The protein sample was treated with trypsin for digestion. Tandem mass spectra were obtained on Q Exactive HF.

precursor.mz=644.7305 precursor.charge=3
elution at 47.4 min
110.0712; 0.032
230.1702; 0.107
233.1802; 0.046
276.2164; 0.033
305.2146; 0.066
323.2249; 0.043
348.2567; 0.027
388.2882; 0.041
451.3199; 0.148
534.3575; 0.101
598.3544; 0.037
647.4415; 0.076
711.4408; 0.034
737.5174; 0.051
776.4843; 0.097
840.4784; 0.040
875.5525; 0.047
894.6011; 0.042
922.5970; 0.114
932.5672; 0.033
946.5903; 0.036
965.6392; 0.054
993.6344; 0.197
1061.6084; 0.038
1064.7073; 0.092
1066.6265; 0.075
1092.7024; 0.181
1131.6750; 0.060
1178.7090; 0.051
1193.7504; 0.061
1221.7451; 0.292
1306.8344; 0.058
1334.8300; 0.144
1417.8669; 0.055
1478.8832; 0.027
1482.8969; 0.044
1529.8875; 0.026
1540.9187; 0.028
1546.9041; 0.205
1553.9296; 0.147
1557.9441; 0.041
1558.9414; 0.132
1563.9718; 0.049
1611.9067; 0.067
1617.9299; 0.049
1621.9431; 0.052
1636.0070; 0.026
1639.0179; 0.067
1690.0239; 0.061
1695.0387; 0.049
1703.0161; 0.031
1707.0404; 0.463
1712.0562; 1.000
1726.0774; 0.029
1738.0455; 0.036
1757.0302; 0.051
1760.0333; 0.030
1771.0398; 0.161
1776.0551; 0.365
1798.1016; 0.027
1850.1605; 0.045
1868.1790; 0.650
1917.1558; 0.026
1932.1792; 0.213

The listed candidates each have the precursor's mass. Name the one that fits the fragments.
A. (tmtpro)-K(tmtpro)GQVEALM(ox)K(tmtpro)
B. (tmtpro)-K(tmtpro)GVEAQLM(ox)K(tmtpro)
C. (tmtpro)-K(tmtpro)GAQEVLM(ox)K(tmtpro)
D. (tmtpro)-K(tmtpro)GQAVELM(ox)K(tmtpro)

Option D. Ion matches (b and y): 7 for A, 6 for B, 7 for C and 10 for D.

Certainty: almost certain
Explained peaks:
305.2146 tag ion
451.3199 y1
534.3575 y2-CH4SO
598.3544 y2
647.4415 y3-CH4SO
711.4408 y3
737.5174 b1
776.4843 y4-CH4SO
840.4784 y4
875.5525 y5-CH4SO
894.6011 a3
922.5970 b3
946.5903 y6-CH4SO
965.6392 a4
993.6344 b4
1064.7073 a5
1092.7024 b5
1131.6750 y8-CH4SO
1193.7504 a6
1221.7451 b6
1306.8344 a7
1334.8300 b7
1417.8669 b8-CH4SO
1932.1792 prec